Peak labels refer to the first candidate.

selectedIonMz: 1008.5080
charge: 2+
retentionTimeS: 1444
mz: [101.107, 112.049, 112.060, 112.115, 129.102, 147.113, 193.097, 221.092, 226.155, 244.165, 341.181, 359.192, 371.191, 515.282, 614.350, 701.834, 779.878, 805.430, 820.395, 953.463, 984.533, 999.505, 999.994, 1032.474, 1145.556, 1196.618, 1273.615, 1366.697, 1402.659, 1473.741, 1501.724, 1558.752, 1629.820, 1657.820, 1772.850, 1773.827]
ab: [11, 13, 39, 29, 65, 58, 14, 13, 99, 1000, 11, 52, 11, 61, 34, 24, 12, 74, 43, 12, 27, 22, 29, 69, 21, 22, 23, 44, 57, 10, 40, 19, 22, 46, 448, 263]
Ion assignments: 147.113 (y1 +K) | 244.165 (y2 +P) | 359.192 (y3 +D) | 515.282 (y5 +GV) | 614.350 (y6 +V) | 984.533 (y9 +IQE) | 1196.618 (y11 +PD) | 805.430 (y15++) | 221.092 (b2 +GY) | 820.395 (b8) | 1032.474 (b10 +PD) | 1145.556 (b11 +I) | 1273.615 (b12 +Q) | 1402.659 (b13 +E) | 701.834 (b13++) | 1501.724 (b14 +V) | 1558.752 (b15 +G) | 779.878 (b15++) | 1657.820 (b16 +V) | 1772.850 (b17 +D) | 129.102 (y1-H2O) | 226.155 (y2-H2O) | 341.181 (y3-H2O) | 193.097 (a2) | 1473.741 (a14) | 1629.820 (a16) | 999.505 (parent-H2O++) | 999.994 (parent-NH3++) | 371.191 (internal-IQE) | 101.107 (immonium K)
Candidate: GYADASVRPDIQEVGVDPK (99%)
Monoisotopic mass: 2014.9960 Da; Precursor mass error: +2.7 ppm; Share of listed intensity explained: 86%; Bond coverage: 12 of 18; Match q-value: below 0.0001; Protein's organism: Akkermansia muciniphila; Measured neutral mass: 2015.001 Da; Order taken from the database: G1-Y2, A3-D4, A5-R8, P9-D10

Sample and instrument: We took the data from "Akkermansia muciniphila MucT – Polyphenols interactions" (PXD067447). Sample species: Akkermansia muciniphila ATCC BAA-835. Sample details: strain: MucT (ATCC BAA-835); material: cells; medium: basal medium; treatment: vehicle control; time: 21 h. Peptides were generated by digestion with trypsin. Instrument used: Orbitrap Exploris 480. Fragmentation used: HCD.